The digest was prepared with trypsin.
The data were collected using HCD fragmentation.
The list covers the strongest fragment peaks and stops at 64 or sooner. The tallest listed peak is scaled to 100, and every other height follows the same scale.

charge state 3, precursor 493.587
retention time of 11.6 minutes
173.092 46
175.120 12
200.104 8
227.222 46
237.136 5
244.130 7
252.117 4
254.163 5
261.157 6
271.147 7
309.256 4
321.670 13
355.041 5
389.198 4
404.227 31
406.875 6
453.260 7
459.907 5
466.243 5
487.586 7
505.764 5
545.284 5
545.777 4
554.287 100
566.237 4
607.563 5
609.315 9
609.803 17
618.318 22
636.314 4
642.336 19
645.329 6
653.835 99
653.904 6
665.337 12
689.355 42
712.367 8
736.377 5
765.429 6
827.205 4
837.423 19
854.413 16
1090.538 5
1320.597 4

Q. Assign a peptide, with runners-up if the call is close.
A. TAAQPRPDTHGATR
Reliability: very strong, 99%

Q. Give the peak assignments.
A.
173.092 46 b2
175.120 12 y1
200.104 8 internal AQ
227.222 46 ?
237.136 5 ?
244.130 7 b3
252.117 4 ?
254.163 5 internal PR
261.157 6 ?
271.147 7 y5 2+
309.256 4 ?
321.670 13 y6 2+
355.041 5 ?
389.198 4 ?
404.227 31 y4
406.875 6 ?
453.260 7 internal AQPR
459.907 5 y13 3+
466.243 5 internal PRPD
487.586 7 precursor-H2O 3+
505.764 5 y9 2+
545.284 5 y10-H2O 2+
545.777 4 y10-NH3 2+
554.287 100 y10 2+
566.237 4 ?
607.563 5 ?
609.315 9 y11-H2O 2+
609.803 17 y11-NH3 2+
618.318 22 y11 2+
636.314 4 ?
642.336 19 y6
645.329 6 y12-NH3 2+
653.835 99 y12 2+
653.904 6 ?
665.337 12 ?
689.355 42 y13 2+
712.367 8 ?
736.377 5 ?
765.429 6 ?
827.205 4 ?
837.423 19 b8
854.413 16 y8
1090.538 5 y10-NH3
1320.597 4 ?